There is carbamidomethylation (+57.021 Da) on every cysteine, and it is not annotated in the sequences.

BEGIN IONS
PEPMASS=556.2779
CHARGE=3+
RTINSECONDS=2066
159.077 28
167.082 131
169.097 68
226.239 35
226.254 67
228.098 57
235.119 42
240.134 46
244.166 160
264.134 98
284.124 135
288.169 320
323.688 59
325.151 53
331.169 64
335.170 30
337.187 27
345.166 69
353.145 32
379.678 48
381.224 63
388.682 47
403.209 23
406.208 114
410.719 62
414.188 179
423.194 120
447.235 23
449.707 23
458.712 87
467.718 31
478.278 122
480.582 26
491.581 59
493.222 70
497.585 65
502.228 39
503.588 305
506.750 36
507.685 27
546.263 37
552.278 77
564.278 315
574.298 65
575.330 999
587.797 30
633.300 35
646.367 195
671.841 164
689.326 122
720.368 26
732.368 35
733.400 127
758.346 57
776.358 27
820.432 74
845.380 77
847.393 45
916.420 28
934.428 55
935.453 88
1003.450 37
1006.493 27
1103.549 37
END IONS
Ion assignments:
* 244.166 = y2 +PK
* 381.224 = y3 +H
* 478.278 = y4 +P
* 575.330 = y5 +P
* 288.169 = y5^2+
* 646.367 = y6 +A
* 323.688 = y6^2+
* 733.400 = y7 +S
* 820.432 = y8 +S
* 410.719 = y8^2+
* 935.453 = y9 +D
* 1006.493 = y10 +A
* 1103.549 = y11 +P
* 552.278 = y11^2+
* 587.797 = y12^2+ +A
* 671.841 = y14^2+ +PA
* 720.368 = y15^2+ +P
* 480.582 = y15^3+
* 503.588 = y16^3+ +S(-h2o)
* 159.077 = b2 +SA
* 228.098 = b3 +S(-h2o)
* 325.151 = b4 +P
* 564.278 = b7 +PAA
* 732.368 = b9 +PA
* 847.393 = b10 +D
* 934.428 = b11 +S
* 546.263 = b7-18
* 916.420 = b11-18
* 1003.450 = b12-18
* 167.082 = internal S(-h2o)P
* 169.097 = internal PA
* 235.119 = internal PH
* 240.134 = internal PAA
* 264.134 = internal S(-h2o)PP
* 284.124 = internal PAD
* 335.170 = internal AS(-h2o)PP
* 337.187 = internal PPAA
* 403.209 = internal APPH
Proposed sequence: SAS(-h2o)PPAAPADSSAPPHPK
Assignment confidence: medium
Other candidates: S(-h2o)ASPPAAPADSSAPPHPK (very low)
The peaks do not settle the modification site.
Measured neutral mass: 1665.812 Da

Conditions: Material from Arabidopsis thaliana was analysed. Experimental condition: strain: Col-0; genotype: wild type; material: shoot; treatment: abscisic acid (ABA); dose: 50 µM; time: 90 min; extract: phosphopeptide enrichment (HAMMOC). Protease: trypsin. Fragmentation: HCD; instrument: Q Exactive.